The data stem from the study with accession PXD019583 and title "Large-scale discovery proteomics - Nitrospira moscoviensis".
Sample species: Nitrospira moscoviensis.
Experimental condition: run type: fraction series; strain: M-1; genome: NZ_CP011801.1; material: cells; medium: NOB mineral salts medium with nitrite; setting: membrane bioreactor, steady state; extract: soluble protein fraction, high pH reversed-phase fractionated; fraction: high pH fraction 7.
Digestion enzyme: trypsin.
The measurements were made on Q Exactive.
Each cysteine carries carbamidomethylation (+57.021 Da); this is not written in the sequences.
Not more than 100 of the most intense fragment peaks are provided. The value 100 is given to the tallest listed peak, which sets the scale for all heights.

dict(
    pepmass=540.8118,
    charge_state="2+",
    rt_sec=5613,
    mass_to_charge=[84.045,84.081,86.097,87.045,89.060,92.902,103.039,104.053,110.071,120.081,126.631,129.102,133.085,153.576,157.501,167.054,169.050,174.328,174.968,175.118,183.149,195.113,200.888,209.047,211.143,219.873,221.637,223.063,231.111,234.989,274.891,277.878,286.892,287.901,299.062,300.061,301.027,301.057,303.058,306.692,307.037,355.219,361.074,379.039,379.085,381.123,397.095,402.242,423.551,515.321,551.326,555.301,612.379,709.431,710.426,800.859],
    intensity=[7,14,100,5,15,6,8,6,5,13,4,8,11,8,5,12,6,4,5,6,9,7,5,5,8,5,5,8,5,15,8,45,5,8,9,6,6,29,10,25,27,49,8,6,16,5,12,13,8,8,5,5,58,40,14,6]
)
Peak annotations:
175.118 y1
402.242 y3
515.321 y4
612.379 y5
306.692 y5^2+
709.431 y6
355.219 y6^2+
84.045 a1
231.111 a2
183.149 internal LP-CO
195.113 internal PP
211.143 internal LP
86.097 imm(L/I)
120.081 imm(F)
Assignment: [Gln->pyro-Glu]-QFLPPLINR
P(correct): 99%
Backbone bonds with an ion: 5 of 8
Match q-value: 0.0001